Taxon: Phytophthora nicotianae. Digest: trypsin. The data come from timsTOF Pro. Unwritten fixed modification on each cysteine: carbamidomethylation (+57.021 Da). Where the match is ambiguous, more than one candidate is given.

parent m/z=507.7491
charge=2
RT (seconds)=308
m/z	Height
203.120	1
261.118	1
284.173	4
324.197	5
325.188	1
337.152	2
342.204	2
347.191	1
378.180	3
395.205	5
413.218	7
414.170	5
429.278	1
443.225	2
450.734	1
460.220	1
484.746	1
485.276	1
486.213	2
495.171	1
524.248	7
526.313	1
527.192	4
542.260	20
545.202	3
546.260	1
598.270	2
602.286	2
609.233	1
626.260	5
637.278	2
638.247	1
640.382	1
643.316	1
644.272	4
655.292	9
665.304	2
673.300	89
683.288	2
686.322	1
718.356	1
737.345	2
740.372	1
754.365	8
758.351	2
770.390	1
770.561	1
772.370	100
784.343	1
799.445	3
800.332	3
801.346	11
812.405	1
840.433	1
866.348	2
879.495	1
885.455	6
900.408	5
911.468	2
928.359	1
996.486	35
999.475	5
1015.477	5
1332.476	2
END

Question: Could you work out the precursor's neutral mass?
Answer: Neutral mass = 2 × (m/z − 1.00728) = 1013.484 Da.

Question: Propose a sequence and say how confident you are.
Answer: ELVMEEHK
Conf.: 0.99
Not ruled out: none

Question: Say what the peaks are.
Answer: 772.370 y6; 673.300 y5; 542.260 y4; 655.292 y5-H2O; 754.365 y6-H2O; 413.218 y3; 524.248 y4-H2O; 885.455 y7; 395.205 y3-H2O; 324.197 b3-H2O; 284.173 y2; 527.192 MEEH internal; 602.286 b5; 342.204 b3; 337.152 y5 2+